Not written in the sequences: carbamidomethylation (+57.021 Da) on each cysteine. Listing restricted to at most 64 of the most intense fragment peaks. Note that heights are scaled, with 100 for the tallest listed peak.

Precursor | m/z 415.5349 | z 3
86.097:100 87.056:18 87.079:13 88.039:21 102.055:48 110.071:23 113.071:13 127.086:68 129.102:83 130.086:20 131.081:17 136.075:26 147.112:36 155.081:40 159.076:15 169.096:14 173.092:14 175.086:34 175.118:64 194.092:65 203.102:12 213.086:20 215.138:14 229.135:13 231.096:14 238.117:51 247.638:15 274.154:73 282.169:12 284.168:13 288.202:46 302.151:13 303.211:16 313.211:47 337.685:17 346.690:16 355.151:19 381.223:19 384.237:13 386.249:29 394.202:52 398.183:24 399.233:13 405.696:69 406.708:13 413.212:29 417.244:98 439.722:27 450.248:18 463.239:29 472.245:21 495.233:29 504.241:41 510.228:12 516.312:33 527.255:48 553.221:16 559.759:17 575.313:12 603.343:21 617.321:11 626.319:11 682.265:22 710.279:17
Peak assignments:
175.118  y1 +R
303.211  y2 +K
450.248  y3 +M[+15.9949]
282.169  y4++ +L
346.690  y5++ +E
439.722  y7++ +AD
495.233  y8++ +E[-18.0106]
155.081  b2 +GP
553.221  b6
682.265  b7 +E
386.249  y3-CH4SO
337.685  y5-H2O++
463.239  y8-CH4SO++
238.117  b3-H2O
127.086  a2
394.202  parent-CH4SO+++
86.097  immonium L/I
88.039  immonium D
102.055  immonium E
Peptide call: GPTE[-18.0106]ADELM[+15.9949]KR
Est. probability: 45%
Other possibilities: GPT[-18.0106]EADELM[+15.9949]KR (35%); GPTEAD[-18.0106]ELM[+15.9949]KR (5%)
Source protein: Glucose-6-phosphate 1-dehydrogenase (G6PD, P11413) | Protein positions: 488-498 | Protein's organism: Homo sapiens | Precursor neutral mass: 1243.583 Da

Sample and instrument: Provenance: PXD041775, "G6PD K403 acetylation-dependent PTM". Taxonomy: Homo sapiens. Experimental condition: strain: HEK293T; material: immunoprecipitated Flag-tagged G6PD (gel band); extract: anti-Flag immunoprecipitation, in-gel tryptic digest. Protease for the digest: trypsin. Fragmentation: HCD; instrument: Q Exactive.